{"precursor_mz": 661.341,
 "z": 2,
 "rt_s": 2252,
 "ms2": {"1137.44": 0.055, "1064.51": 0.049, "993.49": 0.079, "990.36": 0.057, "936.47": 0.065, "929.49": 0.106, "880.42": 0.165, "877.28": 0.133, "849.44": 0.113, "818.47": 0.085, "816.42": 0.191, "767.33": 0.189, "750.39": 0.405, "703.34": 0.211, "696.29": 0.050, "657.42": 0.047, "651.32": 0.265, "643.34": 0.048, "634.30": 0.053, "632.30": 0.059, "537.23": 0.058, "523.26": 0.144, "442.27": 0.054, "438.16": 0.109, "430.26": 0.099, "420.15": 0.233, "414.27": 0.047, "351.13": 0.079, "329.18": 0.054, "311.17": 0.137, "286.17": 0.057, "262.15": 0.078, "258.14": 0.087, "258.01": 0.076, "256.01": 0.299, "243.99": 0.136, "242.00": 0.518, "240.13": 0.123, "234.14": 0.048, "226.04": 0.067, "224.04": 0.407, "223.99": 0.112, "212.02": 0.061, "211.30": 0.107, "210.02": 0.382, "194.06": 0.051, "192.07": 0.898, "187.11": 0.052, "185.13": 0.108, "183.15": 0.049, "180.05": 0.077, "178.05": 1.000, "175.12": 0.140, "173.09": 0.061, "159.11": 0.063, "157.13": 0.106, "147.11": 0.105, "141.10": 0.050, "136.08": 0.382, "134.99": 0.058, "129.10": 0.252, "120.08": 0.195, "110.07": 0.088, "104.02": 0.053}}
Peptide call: GVTALIAM(+15.99)TESGR
Conf.: probable, 90%
Mods: oxidation on M8 | Chemical formula: C54H96N16O20S | Calculated monoisotopic mass: 1320.6708 Da | Share of listed intensity explained: 19% | Cleavages seen: 6 of 12 | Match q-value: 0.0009 | Observed mass: 1320.667 Da | Residues whose order the peaks leave open: G1-T3, M8-G12
Interpreted peaks: 175.12 (y1), 696.29 (y6), 767.33 (y7), 880.42 (y8), 993.49 (y9), 258.14 (b3), 329.18 (b4), 442.27 (b5), 632.30 (y6-CH4SO), 703.34 (y7-CH4SO), 816.42 (y8-CH4SO), 240.13 (b3-H2O), 311.17 (b4-H2O), 129.10 (a2), 414.27 (a5)

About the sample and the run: For digestion, trypsin was used. Spectra from Q Exactive HF.